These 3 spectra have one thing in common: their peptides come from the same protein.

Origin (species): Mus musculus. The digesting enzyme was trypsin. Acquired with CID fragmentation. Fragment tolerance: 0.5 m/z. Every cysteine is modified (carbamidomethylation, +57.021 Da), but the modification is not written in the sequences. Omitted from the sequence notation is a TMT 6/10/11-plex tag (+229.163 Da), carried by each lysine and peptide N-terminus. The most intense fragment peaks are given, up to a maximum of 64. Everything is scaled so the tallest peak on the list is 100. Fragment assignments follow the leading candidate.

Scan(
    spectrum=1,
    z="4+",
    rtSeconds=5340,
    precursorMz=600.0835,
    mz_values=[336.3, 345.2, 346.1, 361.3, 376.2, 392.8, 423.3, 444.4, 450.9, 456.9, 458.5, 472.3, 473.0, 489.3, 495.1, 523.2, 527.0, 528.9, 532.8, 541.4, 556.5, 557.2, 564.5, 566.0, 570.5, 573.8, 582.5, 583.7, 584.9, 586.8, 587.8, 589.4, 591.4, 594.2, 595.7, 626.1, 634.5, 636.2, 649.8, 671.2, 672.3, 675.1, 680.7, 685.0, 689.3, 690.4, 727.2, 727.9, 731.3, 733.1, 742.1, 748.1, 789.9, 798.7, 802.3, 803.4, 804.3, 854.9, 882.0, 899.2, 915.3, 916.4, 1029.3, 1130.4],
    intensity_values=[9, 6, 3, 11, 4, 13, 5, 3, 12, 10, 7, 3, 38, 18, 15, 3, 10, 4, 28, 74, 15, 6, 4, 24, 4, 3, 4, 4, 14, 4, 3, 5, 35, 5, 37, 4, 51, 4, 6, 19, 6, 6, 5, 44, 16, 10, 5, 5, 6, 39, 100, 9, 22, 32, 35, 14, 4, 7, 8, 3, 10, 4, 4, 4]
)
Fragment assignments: 376.2 [y1], 456.9 [y9 3+], 473.0 [y6 2+], 489.3 [b2], 495.1 [y10 3+], 532.8 [y11 3+], 541.4 [y7 2+], 556.5 [b12 3+], 566.0 [b8 2+], 595.7 [prec-H2O 4+], 634.5 [y8 2+ or y3], 671.2 [b4-H2O], 672.3 [b4-H2O isotope], 685.0 [y9 2+], 689.3 [b4], 731.3 [y4], 742.1 [y10 2+], 789.9 [y11-NH3 2+ or y11-H2O 2+], 798.7 [y11 2+], 802.3 [b5], 803.4 [b5 isotope], 854.9 [y12 2+], 915.3 [b6], 916.4 [b6 isotope]
Putative peptide: VCLSILNTWHGRPEEK
Est. probability: 99%
Other candidates: none

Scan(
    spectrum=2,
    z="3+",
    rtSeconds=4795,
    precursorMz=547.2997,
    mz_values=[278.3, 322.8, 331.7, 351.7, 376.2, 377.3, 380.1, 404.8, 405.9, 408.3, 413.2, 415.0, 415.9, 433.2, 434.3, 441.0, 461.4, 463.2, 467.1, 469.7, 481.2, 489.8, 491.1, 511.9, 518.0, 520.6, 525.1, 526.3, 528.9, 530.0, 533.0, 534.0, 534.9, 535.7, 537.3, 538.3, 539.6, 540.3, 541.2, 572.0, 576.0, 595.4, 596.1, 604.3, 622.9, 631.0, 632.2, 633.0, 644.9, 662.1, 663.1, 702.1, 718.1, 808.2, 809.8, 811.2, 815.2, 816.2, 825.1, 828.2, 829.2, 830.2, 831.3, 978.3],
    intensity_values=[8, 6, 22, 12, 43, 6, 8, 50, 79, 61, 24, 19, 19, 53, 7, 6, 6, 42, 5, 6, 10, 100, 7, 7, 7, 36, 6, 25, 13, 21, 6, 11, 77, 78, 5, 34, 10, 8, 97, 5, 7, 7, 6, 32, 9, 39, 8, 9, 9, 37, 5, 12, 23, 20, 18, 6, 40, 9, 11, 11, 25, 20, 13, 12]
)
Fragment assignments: 331.7 [y4 2+], 376.2 [y1], 408.3 [b5 2+], 413.2 [y5 2+], 433.2 [y2], 434.3 [y2 isotope], 463.2 [a2], 469.7 [y6 2+], 489.8 [b6 2+], 491.1 [b2], 541.2 [prec-H2O 3+], 604.3 [b8 2+], 633.0 [b9 2+], 662.1 [y4], 663.1 [y4 isotope], 702.1 [b4], 815.2 [b5], 816.2 [b5 isotope], 825.1 [y5], 978.3 [b6]
Putative peptide: FNPNLYNDGK
Est. probability: 99%
Other candidates: none

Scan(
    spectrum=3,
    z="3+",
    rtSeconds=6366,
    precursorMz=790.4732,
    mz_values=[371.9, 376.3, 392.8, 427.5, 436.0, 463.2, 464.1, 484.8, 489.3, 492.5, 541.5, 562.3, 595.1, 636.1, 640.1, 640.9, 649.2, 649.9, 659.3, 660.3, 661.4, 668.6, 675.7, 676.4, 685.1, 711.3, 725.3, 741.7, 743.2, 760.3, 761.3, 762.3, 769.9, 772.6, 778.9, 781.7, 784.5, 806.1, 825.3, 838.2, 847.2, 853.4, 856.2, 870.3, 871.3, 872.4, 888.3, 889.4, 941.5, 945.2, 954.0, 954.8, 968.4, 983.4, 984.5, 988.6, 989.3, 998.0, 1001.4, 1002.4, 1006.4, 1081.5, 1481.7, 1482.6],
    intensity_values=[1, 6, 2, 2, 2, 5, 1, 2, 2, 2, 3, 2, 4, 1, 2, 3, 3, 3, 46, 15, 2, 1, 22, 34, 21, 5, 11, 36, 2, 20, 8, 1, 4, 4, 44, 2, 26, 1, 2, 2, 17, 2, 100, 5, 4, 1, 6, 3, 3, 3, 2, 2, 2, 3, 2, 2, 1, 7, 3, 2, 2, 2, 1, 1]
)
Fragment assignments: 376.3 [y1], 463.2 [y2], 464.1 [y2 isotope], 649.2 [b10 2+], 659.3 [y4], 660.3 [y4 isotope], 675.7 [b11-H2O 2+], 685.1 [b11 2+], 725.3 [b5-NH3], 741.7 [b12 2+], 760.3 [y5], 761.3 [y5 isotope], 784.5 [prec-H2O 3+], 847.2 [b14-H2O 2+], 856.2 [b14 2+], 888.3 [y6], 889.4 [y6 isotope], 954.0 [b16 2+], 983.4 [y7-H2O], 1001.4 [y7], 1002.4 [y7 isotope]
Putative peptide: DLNGILLLDTALQTPVSK
Est. probability: 99%
Other candidates: none

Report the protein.
Dual E2 ubiquitin-conjugating enzyme/E3 ubiquitin-protein ligase BIRC6 (Birc6, O88738).